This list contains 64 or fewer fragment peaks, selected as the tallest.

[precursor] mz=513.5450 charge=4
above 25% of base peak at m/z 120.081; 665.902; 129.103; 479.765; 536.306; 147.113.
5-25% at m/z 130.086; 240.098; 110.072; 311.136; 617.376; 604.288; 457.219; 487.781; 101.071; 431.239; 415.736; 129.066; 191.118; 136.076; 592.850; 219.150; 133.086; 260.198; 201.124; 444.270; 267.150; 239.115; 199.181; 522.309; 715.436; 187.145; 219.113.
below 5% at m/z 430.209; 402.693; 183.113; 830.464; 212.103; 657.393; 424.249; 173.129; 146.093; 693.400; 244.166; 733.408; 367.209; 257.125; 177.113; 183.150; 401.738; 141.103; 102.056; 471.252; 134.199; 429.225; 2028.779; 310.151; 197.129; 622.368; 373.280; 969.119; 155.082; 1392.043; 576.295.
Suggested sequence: QQAFFVPPSRAIAHQLIK
How sure: highly likely
Mods: none; Precursor mass error: +1.6 ppm; Explained intensity: 62%; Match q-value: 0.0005; Source protein: NAD-capped RNA hydrolase NUDT12 (Nudt12, Q9DCN1); Protein's organism: Mus musculus
Marked peaks: 101.071 -> a1, 110.072 -> imm. H, 120.081 -> imm. F, 129.103 -> y1-H2O, 130.086 -> y1-NH3, 147.113 -> y1, 187.145 -> y3²⁺, 191.118 -> int. AF-CO, 197.129 -> int. VP, 219.113 -> int. AF, 239.115 -> b2-H2O, 240.098 -> b2-NH3, 257.125 -> b2, 260.198 -> y2, 310.151 -> b3-H2O, 311.136 -> b3-NH3, 373.280 -> y3, 444.270 -> y12³⁺, 457.219 -> b4-H2O, 604.288 -> b5-H2O, 617.376 -> y11²⁺, 622.368 -> int. PPSRAI, 657.393 -> y12-NH3²⁺, 665.902 -> y12²⁺, 715.436 -> y13²⁺

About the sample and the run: The biological material was derived from Mus musculus. Experimental condition: fraction: SAX fraction pH 11. enzyme=trypsin. Spectra were acquired by HCD fragmentation.